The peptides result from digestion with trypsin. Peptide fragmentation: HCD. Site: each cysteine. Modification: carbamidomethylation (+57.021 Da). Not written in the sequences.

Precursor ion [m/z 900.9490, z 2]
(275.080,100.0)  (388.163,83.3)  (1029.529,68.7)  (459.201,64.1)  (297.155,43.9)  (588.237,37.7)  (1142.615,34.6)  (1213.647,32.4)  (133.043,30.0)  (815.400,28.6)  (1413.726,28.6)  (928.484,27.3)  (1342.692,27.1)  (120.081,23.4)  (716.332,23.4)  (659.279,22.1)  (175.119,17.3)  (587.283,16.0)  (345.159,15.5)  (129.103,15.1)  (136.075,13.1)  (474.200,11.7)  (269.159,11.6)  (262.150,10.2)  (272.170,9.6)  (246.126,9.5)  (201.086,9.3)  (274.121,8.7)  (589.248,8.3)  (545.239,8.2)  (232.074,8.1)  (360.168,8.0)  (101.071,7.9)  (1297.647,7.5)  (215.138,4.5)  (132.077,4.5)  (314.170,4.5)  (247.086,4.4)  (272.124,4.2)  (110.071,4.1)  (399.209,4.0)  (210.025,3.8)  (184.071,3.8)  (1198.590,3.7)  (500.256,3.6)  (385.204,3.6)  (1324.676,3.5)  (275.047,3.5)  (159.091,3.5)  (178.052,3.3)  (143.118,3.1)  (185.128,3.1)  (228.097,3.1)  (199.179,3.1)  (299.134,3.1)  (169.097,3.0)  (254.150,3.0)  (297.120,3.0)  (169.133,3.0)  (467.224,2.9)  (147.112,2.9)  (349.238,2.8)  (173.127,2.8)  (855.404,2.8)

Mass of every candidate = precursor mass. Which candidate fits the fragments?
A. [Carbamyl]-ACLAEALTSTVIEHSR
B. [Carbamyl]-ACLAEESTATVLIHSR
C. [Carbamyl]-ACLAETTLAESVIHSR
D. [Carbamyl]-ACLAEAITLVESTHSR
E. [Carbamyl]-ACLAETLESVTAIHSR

Option D. The b and y ions that match come to 14 for A, 10 for B, 10 for C, 18 for D and 11 for E.

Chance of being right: 0.99
Assignments:
y1: 175.119
y2: 262.150
y3: 399.209
y4: 500.256
y5: 587.283
y6: 716.332
y7: 815.400
y8: 928.484
y9: 1029.529
y10: 1142.615
y11: 1213.647
y12: 1342.692
y13: 1413.726
b2: 275.080
b3: 388.163
b4: 459.201
b5: 588.237
b6: 659.279
y12-18: 1324.676
b8-18: 855.404
a2: 247.086
a3: 360.168
internal LA: 185.128
internal AE: 201.086
internal IT: 215.138
internal CL-28: 246.126
internal AEA: 272.124
internal CL: 274.121
internal LAE: 314.170
internal CLA: 345.159
internal LAEA: 385.204
internal CLAE: 474.200
imm. H: 110.071
imm. C(cam): 133.043